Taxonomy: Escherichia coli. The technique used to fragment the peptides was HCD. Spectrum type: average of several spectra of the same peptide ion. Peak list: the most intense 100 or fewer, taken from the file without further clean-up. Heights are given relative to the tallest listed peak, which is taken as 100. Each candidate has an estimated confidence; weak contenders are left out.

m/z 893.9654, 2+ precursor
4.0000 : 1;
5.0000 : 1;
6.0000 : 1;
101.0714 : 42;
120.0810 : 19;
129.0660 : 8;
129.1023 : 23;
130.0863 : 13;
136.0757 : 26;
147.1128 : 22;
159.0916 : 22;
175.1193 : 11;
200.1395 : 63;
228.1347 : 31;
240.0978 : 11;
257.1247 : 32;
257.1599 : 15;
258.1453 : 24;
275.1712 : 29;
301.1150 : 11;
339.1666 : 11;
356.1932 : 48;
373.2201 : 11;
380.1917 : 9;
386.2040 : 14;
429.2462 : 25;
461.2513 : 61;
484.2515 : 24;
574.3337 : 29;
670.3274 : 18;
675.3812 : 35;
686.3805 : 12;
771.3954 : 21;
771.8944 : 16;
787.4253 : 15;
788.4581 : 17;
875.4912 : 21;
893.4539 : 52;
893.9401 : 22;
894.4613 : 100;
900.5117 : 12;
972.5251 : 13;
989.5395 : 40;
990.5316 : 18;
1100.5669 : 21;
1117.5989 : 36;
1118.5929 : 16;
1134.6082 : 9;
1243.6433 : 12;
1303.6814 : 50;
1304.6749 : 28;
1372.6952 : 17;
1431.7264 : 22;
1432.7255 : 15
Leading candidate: NLQQWQNSLTLWQK
P(correct): 99%
Modifications: none; Calculated monoisotopic mass: 1785.9162 Da; Explained intensity: 71%; Bond coverage: 12 of 13; Source protein: Poly-beta-1,6-N-acetyl-D-glucosamine export protein (pgaA, P69434)
Fragment assignments: 101.0714 [immonium Q], 129.1023 [y1-H2O], 130.0863 [y1-NH3], 147.1128 [y1], 159.0916 [immonium W], 200.1395 [a2], 228.1347 [b2], 257.1247 [QQ internal], 257.1599 [y2-H2O], 258.1453 [y2-NH3], 275.1712 [y2], 339.1666 [b3-NH3], 356.1932 [b3], 429.2462 [y7-H2O(2+)], 461.2513 [y3], 484.2515 [b4], 574.3337 [y4], 670.3274 [b5], 675.3812 [y5], 771.3954 [y12-H2O(2+)], 771.8944 [y12-H2O(2+) M+1], 788.4581 [y6], 875.4912 [y7], 972.5251 [y8-NH3], 989.5395 [y8], 990.5316 [y8 M+1], 1100.5669 [y9-NH3], 1117.5989 [y9], 1118.5929 [y9 M+1], 1303.6814 [y10], 1304.6749 [y10 M+1], 1431.7264 [y11], 1432.7255 [y11 M+1]